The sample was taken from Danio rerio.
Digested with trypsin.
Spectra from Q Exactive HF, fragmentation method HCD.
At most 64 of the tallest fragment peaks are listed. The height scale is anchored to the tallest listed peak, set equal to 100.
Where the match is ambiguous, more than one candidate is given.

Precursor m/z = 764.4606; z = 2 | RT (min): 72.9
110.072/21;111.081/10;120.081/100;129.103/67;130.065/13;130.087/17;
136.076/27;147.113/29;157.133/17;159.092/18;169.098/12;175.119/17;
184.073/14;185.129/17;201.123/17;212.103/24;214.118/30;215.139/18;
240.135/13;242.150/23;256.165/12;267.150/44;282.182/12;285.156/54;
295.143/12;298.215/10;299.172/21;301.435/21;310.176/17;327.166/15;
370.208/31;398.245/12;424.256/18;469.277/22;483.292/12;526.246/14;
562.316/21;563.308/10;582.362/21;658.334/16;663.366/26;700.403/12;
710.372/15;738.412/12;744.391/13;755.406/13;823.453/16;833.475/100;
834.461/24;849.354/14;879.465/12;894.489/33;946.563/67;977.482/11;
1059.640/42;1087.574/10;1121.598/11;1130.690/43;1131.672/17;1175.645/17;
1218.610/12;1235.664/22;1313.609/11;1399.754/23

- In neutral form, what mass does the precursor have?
  It is 1526.907 Da, since (m/z − 1.00728) × 2 gives that value.

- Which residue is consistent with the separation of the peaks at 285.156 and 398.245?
  The distance between the peaks is 113.089, which fits the residue mass of leucine or isoleucine (L/I), 113.084.

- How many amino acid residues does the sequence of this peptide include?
  It contains 16 residues.

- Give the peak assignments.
  y1 (147.113); y6 (562.316); y7 (663.366); y9 (833.475); y10 (946.563); y11 (1059.640); y12 (1130.690); b2 (214.118); b3 (285.156); b4 (398.245); b5 (469.277); b6 (582.362); y1-H2O (129.103); y1-NH3 (130.087); y2-NH3 (201.123); b3-H2O (267.150); internal ALA (256.165); internal LAI (298.215); internal NAL (299.172); internal NALA (370.208)

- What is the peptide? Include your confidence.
  VNALAILGITGSSLAK (confident)